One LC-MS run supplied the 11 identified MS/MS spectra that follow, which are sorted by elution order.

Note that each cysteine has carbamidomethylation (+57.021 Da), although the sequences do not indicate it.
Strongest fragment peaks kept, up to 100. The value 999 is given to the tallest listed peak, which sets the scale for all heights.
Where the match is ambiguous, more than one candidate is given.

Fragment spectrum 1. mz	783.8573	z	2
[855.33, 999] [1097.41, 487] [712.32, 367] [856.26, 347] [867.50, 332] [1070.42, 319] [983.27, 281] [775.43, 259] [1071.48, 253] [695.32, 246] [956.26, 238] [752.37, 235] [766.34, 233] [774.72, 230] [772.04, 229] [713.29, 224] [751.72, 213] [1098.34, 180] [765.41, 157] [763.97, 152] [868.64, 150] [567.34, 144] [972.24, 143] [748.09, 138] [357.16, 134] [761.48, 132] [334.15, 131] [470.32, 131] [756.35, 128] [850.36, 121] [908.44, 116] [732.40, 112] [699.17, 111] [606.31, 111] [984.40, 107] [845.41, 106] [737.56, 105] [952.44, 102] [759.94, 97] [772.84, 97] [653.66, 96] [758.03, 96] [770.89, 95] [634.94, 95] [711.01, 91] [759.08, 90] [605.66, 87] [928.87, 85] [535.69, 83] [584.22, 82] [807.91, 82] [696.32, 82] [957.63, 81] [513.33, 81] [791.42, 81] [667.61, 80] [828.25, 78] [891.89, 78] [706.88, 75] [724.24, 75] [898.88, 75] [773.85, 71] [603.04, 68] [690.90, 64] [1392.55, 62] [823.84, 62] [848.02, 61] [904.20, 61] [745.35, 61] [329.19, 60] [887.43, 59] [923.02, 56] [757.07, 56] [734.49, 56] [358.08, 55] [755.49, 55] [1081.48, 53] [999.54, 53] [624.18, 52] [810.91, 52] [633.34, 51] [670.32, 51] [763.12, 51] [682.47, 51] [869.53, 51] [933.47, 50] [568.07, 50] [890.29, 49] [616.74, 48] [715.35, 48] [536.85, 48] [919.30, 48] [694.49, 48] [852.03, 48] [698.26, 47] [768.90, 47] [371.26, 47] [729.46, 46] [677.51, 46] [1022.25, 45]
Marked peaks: 329.19 a3; 357.16 b3; 470.32 b4; 567.34 b5-17; 584.22 b5; 605.66 y10^2; 699.17 b6; 774.72 prec-18^2; 850.36 y7-18; 983.27 y8; 984.40 y8+i; 1097.41 y9; 1098.34 y9+i; 1392.55 b12
Interpretation: IKDINDQM[Oxidation]DESSR (strong)
Elemental formula: C61H103N19O27S; Bond coverage: 5 of 12; Source protein: Pleckstrin homology like domain family B member 2 (PHLDB2, A0A3Q2HNL8); Precursor neutral mass: 1565.700 Da

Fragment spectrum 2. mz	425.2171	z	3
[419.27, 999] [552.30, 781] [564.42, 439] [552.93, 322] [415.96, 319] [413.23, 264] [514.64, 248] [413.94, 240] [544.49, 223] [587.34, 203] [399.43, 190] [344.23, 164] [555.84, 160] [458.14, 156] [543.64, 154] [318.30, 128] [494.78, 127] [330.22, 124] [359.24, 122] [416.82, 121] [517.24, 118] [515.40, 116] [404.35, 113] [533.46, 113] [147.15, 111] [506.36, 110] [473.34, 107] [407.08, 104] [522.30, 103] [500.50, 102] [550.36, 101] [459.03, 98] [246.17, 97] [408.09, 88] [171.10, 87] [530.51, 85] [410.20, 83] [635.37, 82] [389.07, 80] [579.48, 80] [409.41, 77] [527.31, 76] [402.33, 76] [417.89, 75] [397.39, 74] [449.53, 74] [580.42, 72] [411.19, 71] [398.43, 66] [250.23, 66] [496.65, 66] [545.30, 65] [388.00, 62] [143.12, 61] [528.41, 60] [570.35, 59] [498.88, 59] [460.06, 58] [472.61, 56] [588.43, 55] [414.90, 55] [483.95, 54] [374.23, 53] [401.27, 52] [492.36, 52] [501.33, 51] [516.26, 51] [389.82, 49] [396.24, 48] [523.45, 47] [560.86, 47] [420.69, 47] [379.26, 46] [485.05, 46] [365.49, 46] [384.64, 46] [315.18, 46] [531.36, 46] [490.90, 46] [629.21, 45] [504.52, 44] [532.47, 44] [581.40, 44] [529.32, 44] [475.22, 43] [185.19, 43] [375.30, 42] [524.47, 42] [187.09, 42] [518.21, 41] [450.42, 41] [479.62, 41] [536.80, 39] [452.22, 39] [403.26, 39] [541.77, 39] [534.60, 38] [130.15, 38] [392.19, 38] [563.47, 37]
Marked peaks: 147.15 y1; 246.17 y2; 344.23 b5^2; 359.24 y3; 419.27 prec-18^3; 458.14 b7^2; 473.34 y4; 514.64 b8^2; 527.31 b4; 587.34 y5; 588.43 y5+i
Interpretation: FHEICNNLVK (very strong)
Elemental formula: C56H88N16O16S; Bond coverage: 6 of 9; Precursor neutral mass: 1272.629 Da

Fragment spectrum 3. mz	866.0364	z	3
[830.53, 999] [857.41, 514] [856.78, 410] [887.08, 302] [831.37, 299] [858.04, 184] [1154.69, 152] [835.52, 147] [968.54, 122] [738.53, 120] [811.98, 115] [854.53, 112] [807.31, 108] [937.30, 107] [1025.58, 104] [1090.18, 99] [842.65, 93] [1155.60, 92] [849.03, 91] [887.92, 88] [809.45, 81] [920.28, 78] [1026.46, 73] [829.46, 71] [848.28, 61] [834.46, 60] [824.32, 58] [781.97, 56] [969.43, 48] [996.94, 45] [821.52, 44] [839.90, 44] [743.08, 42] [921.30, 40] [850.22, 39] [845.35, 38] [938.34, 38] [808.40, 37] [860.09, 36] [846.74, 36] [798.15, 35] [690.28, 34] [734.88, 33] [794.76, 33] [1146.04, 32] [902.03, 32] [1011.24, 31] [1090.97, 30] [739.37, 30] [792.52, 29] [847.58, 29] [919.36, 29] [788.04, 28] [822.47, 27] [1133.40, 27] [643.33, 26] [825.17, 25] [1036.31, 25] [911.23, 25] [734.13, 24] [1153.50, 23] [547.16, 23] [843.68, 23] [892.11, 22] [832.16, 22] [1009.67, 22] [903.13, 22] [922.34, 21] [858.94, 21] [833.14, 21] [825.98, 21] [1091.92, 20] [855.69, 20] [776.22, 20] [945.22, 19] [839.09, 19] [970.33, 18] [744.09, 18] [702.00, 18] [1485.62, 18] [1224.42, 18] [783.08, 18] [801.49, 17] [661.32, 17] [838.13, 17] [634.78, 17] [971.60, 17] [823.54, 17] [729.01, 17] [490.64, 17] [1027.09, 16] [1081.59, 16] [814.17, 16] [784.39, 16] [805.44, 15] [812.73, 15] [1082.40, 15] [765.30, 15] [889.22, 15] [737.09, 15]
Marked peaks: 547.16 b4; 738.53 y14^2; 781.97 y15^2; 807.31 b6-17; 808.40 b6-17+i; 824.32 b6; 825.17 b6+i; 830.53 y16^2; 887.08 y17^2; 919.36 b7-18; 937.30 b7; 938.34 b7+i; 968.54 y18^2; 1025.58 y19^2; 1090.18 y20^2; 1154.69 y21^2 or b20^2
Interpretation: CQEENYLPSPCQSGQKPCGSGGR (strong)
Elemental formula: C103H162N34O39S3; Bond coverage: 7 of 22; Precursor neutral mass: 2595.087 Da

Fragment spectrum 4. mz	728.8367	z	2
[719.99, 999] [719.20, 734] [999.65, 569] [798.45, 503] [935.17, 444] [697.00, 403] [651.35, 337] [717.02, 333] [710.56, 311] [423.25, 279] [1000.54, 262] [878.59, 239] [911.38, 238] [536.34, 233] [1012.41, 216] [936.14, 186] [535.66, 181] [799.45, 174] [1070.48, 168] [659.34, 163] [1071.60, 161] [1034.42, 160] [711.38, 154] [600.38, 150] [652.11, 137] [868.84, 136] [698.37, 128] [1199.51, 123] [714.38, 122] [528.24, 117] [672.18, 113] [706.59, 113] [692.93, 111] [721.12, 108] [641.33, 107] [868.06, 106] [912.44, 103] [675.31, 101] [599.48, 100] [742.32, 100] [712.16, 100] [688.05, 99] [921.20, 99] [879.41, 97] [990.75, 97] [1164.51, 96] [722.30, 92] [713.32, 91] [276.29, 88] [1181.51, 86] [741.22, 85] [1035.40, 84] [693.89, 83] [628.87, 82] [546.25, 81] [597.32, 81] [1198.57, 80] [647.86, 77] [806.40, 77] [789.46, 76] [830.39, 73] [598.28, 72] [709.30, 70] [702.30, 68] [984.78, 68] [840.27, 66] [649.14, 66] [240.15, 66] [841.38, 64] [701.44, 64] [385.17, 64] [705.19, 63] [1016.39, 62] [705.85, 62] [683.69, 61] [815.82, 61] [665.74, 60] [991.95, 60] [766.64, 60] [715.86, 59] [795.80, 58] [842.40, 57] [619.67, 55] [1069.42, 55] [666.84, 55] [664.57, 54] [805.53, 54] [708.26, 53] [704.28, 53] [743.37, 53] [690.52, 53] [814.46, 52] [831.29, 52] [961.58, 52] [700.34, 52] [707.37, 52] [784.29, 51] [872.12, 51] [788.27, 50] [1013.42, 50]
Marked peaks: 276.29 y2; 423.25 y3; 528.24 b5-18; 536.34 y4; 546.25 b5; 628.87 y10^2; 641.33 b6-18; 651.35 y5; 659.34 b6; 719.99 prec-18^2; 788.27 b7-18; 798.45 y6; 799.45 y6+i; 806.40 b7; 911.38 y7; 912.44 y7+i; 1012.41 y8; 1013.42 y8+i; 1016.39 b9-18; 1034.42 b9; 1035.40 b9+i; 1181.51 b10
Interpretation: LSDETLM[Oxidation]DIM[Oxidation]TR (very strong)
Elemental formula: C58H101N15O24S2; Bond coverage: 8 of 11; Source protein: hexokinase (HK1, A0A5F5PLX4); Precursor neutral mass: 1455.659 Da

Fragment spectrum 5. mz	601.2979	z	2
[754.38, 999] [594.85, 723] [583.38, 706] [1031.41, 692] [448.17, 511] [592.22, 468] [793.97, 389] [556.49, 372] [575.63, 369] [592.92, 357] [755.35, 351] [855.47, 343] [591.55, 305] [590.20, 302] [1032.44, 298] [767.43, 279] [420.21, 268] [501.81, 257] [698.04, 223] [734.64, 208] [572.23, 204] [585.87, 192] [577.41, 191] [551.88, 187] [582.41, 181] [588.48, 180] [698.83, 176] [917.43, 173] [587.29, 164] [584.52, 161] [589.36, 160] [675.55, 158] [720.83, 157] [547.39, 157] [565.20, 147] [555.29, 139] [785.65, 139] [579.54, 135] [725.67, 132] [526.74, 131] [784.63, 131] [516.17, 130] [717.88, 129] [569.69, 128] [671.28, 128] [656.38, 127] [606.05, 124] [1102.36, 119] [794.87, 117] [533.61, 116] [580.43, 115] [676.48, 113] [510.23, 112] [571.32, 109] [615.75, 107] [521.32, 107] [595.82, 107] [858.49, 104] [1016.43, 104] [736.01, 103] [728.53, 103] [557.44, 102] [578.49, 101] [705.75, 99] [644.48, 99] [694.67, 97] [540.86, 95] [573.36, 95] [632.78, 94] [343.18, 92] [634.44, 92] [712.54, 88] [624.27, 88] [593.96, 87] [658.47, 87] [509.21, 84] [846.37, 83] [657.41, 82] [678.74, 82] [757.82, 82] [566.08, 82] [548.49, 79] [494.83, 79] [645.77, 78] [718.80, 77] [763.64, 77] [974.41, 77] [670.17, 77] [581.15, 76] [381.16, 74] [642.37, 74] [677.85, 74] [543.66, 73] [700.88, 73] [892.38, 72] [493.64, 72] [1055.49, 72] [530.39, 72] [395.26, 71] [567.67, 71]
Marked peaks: 381.16 y3; 448.17 b5; 510.23 y4; 551.88 y10^2; 592.22 prec-18^2; 754.38 y6; 755.35 y6+i; 892.38 b9; 917.43 y7; 974.41 y8; 1031.41 y9; 1032.44 y9+i; 1055.49 b10; 1102.36 y10
Interpretation: VAGGYPFEAYK (very strong)
Elemental formula: C58H80N12O16; Bond coverage: 9 of 10; Precursor neutral mass: 1200.581 Da

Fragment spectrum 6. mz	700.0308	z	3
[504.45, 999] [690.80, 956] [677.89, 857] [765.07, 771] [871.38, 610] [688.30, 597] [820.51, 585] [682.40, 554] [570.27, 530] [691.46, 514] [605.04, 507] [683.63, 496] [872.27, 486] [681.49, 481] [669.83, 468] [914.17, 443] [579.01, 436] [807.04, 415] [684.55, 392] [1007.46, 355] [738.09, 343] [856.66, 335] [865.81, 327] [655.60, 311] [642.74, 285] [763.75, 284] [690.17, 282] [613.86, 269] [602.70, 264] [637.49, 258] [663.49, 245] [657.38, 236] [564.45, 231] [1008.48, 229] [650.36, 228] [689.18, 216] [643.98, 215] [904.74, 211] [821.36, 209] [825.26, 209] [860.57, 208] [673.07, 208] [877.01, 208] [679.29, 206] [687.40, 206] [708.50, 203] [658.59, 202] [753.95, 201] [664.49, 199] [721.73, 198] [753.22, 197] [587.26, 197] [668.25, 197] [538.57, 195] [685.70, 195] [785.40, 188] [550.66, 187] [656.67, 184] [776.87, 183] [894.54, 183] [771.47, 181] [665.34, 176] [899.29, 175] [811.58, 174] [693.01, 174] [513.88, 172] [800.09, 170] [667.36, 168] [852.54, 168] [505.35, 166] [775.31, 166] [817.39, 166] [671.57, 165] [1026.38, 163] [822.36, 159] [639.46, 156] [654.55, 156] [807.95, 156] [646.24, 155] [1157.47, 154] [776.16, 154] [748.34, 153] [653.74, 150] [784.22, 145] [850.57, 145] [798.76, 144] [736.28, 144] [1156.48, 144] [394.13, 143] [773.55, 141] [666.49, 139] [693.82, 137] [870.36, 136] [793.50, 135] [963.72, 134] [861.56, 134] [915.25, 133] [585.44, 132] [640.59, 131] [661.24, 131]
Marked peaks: 513.88 b9^2; 564.45 b10^2; 570.27 y5; 613.86 b11^2; 657.38 y6; 765.07 b14^2; 771.47 y7; 914.17 b17^2
Interpretation: DQKDIALEITVTNSPSNPR (very strong)
Elemental formula: C88H148N26O33; Bond coverage: 7 of 18; Source protein: Integrin alpha-6 (ITGA6, A0A9L0SUH9); Precursor neutral mass: 2097.071 Da

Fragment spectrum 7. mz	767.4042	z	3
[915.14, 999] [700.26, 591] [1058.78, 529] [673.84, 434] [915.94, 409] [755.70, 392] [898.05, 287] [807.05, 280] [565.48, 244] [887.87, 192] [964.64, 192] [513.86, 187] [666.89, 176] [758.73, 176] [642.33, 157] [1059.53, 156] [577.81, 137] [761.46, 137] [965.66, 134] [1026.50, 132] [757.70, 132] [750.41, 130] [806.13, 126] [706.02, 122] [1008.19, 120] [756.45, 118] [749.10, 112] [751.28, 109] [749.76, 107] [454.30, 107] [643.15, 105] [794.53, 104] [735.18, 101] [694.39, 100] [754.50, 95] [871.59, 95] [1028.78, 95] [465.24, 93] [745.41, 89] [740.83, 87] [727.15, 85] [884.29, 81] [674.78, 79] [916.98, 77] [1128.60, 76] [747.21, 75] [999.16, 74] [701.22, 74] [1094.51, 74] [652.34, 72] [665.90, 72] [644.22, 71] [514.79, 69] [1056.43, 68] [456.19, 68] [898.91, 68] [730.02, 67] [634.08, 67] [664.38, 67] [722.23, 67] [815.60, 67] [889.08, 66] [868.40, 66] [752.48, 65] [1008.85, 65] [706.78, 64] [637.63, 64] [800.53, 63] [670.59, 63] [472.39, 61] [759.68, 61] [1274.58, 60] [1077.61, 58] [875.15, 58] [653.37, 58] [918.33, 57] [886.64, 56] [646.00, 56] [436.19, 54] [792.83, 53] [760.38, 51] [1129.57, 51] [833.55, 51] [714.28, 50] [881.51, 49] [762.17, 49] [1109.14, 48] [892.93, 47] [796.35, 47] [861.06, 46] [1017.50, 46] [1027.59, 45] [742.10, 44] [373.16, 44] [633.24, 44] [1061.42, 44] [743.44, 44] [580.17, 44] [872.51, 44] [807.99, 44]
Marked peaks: 454.30 b5-18; 465.24 y8^2; 472.39 b5; 513.86 y9^2; 577.81 y10^2; 642.33 y11^2; 700.26 y12^2; 807.05 y14^2; 871.59 y15^2; 898.05 b17-18^2; 915.14 y16^2; 964.64 b18^2 or y17^2; 1008.19 y18^2; 1017.50 b10; 1026.50 y9; 1027.59 y9+i; 1058.78 y19^2; 1274.58 b12
Interpretation: LATSVSETLDEKPEVNVDVVR (very strong)
Elemental formula: C98H166N26O37; Bond coverage: 10 of 20; Source protein: Ubiquitin-like modifier-activating enzyme 6 (UBA6, F6SA09); Precursor neutral mass: 2299.191 Da

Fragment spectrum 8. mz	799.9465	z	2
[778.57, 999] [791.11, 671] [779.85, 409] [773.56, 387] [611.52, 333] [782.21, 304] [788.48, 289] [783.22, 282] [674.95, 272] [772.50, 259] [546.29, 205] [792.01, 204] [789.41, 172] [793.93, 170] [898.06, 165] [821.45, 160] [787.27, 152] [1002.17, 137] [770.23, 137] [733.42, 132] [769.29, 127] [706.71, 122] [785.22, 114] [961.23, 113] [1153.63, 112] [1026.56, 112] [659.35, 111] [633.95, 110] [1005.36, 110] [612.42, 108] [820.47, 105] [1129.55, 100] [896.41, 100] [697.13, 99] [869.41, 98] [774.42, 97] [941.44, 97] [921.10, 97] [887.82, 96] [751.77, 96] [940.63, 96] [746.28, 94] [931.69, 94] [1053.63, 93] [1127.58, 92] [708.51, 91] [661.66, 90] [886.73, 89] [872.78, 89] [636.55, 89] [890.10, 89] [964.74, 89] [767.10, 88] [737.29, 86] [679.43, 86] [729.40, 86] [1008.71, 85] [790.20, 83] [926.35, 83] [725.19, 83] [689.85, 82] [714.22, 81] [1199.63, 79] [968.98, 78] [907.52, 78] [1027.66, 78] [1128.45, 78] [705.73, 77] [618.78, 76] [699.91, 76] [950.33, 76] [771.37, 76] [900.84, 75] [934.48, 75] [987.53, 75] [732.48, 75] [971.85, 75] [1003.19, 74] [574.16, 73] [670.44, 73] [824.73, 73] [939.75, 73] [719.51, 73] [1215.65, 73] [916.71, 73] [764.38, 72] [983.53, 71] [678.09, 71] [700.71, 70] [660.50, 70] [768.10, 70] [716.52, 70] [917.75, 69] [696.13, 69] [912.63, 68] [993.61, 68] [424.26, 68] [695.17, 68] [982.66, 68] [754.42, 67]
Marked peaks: 546.29 y5; 659.35 y6; 714.22 b7; 754.42 y7-18; 772.50 y7; 791.11 prec-18^2; 940.63 b9; 1053.63 b10; 1215.65 y11
Interpretation: QAALTQTLLIENGAR (strong)
Elemental formula: C68H119N21O23; Bond coverage: 5 of 14; Source protein: Integrin subunit alpha 5 (ITGA5, A0A5F5PIJ7); Precursor neutral mass: 1597.878 Da

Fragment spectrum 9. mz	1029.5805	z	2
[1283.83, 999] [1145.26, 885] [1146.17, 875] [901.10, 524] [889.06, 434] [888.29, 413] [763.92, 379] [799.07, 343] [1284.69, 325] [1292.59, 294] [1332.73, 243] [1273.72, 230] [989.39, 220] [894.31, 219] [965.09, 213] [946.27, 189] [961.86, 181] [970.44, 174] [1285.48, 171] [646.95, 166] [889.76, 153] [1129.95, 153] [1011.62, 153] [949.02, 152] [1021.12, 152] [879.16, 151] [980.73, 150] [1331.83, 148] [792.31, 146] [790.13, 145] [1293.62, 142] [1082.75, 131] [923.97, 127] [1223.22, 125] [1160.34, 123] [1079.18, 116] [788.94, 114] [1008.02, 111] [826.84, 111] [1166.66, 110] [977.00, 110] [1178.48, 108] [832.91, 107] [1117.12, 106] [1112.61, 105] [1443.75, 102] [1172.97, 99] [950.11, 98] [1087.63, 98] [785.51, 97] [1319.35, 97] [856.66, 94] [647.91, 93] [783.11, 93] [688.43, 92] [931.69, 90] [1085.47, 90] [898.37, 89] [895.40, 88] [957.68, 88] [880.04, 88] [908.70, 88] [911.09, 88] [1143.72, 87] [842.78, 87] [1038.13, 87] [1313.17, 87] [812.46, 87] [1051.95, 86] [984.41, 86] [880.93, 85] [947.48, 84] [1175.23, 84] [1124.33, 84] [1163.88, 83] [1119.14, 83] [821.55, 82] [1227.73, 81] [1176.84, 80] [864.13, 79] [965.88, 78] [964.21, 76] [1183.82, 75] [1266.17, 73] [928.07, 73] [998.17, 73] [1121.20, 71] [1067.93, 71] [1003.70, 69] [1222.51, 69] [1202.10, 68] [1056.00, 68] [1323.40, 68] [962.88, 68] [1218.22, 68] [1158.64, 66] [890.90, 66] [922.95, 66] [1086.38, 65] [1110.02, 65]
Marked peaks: 688.43 y8; 785.51 b7; 901.10 y19^2; 1085.47 y12; 1086.38 y12+i; 1273.72 y14; 1443.75 y16
Interpretation: KEPLFGISTGNLITGLAAGAK (strong)
Elemental formula: C93H156N24O28; Bond coverage: 5 of 20; Source protein: Carbamoyl-phosphate synthase [ammonia], mitochondrial (CPS1, A0A5F5PLR6); Precursor neutral mass: 2057.146 Da

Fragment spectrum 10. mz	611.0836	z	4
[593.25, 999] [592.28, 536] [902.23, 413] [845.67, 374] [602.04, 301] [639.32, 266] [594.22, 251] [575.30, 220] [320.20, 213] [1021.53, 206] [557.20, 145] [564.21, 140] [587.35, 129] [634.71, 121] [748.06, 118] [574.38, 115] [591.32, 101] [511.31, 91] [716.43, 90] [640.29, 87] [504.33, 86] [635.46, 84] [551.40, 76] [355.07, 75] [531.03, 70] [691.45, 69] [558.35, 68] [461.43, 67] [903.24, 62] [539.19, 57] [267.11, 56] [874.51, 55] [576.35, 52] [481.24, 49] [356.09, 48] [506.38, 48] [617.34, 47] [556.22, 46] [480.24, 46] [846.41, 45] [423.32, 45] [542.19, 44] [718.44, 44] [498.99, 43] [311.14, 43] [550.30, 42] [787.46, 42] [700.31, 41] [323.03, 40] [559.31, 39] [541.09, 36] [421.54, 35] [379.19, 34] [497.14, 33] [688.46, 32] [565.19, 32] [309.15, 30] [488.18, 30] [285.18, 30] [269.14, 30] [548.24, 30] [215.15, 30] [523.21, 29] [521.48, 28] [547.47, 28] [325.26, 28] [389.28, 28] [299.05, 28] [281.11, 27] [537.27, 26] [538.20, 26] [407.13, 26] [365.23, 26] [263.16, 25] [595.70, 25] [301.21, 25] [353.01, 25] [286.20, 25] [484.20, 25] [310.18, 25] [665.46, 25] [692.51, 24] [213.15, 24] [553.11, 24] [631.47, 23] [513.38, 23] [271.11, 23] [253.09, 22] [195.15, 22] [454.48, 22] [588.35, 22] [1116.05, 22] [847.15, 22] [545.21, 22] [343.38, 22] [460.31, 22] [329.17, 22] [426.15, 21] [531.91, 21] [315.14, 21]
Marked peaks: 320.20 y5^2; 379.19 y3; 542.19 y4; 545.21 b5; 564.21 b16^3; 587.35 b11^2; 591.32 y10^2; 602.04 b17^3; 634.71 y11^2; 639.32 y5; 640.29 y5+i; 748.06 y13^2 or y20^3; 845.67 b16^2; 902.23 b17^2
Interpretation: TVTDKFLAAIISSVDKIPYGM[Oxidation]R (very strong)
Elemental formula: C110H181N27O33S; Bond coverage: 7 of 21; Precursor neutral mass: 2440.305 Da

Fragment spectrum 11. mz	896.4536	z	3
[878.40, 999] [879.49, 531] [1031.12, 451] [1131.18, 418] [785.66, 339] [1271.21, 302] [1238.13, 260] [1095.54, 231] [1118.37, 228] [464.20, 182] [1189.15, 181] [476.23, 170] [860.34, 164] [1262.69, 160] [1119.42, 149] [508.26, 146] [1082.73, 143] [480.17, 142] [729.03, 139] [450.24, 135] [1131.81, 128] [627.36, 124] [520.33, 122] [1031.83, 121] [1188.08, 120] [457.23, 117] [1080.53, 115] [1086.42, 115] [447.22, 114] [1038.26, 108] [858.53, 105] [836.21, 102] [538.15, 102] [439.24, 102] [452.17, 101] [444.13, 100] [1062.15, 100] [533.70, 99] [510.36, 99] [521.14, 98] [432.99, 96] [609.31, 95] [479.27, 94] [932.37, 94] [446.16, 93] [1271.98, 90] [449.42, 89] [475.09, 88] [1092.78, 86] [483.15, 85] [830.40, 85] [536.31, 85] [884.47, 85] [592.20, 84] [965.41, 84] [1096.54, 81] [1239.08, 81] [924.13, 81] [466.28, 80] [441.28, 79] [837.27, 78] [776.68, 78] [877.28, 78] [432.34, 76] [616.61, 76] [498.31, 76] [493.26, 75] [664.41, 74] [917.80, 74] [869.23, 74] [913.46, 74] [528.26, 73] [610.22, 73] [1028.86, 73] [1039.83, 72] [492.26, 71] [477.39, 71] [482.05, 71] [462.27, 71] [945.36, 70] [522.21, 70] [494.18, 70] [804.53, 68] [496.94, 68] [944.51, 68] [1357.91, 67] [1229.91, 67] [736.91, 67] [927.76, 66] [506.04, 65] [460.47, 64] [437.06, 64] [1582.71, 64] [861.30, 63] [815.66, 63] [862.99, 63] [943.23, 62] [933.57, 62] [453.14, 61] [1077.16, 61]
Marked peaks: 441.28 y3; 498.31 b5; 510.36 y4-18; 528.26 y4; 609.31 b6-18; 627.36 b6; 729.03 b13^2; 736.91 y11^2; 785.66 b14^2; 804.53 y6; 878.40 b15^2; 932.37 y7; 1031.12 y16^2; 1080.53 b18^2; 1086.42 b10 or y17-18^2; 1095.54 y17^2; 1118.37 y8; 1119.42 y8+i; 1131.18 y18^2; 1238.13 y20^2; 1271.21 b21^2
Interpretation: IVTIAEPFNTELQLWQM[Oxidation]ESFFK (very strong)
Elemental formula: C126H187N27O36S; Bond coverage: 12 of 21; Source protein: Aminopeptidase (ENPEP, F6XRR6); Precursor neutral mass: 2686.339 Da

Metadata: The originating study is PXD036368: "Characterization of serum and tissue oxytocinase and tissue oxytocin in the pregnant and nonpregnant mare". Biological source: Equus caballus. The study characterizes oxytocinase (LNPEP) and oxytocin (OXT) in mares across reproductive states and tissues. For LC-MS/MS, SDS-PAGE gel bands at the expected molecular weights of LNPEP (about 115-150 kDa) and OXT (about 10-17 kDa) were excised from equine tissue extracts to confirm protein identity. Tissue homogenized in RIPA buffer, SDS-PAGE, gel bands excised, in-gel trypsin digestion; nanoLC on PepMap C18 with a 60 min gradient, Orbitrap Fusion positive mode, DDA with CID ion-trap MS/MS. Protease for the digest: trypsin. The peptides were measured on Orbitrap Fusion. Fragment tolerance: 0.5 m/z.